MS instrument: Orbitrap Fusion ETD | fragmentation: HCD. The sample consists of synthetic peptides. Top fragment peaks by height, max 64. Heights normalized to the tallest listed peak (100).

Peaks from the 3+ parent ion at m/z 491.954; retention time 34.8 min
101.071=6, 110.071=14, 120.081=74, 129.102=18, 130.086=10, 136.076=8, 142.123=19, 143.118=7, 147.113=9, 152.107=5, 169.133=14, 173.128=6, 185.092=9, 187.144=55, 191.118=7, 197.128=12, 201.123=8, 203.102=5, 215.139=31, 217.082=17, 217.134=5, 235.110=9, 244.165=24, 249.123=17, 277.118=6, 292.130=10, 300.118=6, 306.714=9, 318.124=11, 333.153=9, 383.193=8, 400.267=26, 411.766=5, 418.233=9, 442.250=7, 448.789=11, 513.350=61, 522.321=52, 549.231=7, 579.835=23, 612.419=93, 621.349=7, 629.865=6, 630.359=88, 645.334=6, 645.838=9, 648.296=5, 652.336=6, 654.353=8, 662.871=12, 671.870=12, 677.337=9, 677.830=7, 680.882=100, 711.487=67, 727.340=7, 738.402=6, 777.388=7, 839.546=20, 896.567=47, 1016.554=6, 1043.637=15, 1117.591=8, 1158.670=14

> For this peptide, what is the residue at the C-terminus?
Lysine (K).

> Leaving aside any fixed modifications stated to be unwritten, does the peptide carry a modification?
Modifications to report: none.

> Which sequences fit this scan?
ITTDFGQVVLRPK
Confidence in the match: 0.99
Alternatives: none in contention

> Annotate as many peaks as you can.
147.113 is y1+ | 244.165 is y2+ | 400.267 is y3+ | 513.350 is y4+ | 612.419 is y5+ | 306.714 is y5++ | 711.487 is y6+ | 839.546 is y7+ | 896.567 is y8+ | 448.789 is y8++ | 1043.637 is y9+ | 522.321 is y9++ | 1158.670 is y10+ | 579.835 is y10++ | 630.359 is y11++ | 680.882 is y12++ | 215.139 is b2+ | 129.102 is y1-H2O+ | 130.086 is y1-NH3+ | 411.766 is y7-NH3++ | 621.349 is y11-H2O++ | 197.128 is b2-H2O+ | 187.144 is a2+ | 185.092 is internal TT-H2O | 203.102 is internal TT | 217.082 is internal TD | 300.118 is internal TTD-H2O | 318.124 is internal TTD | 333.153 is internal FGQ | 101.071 is imm(Q) | 120.081 is imm(F)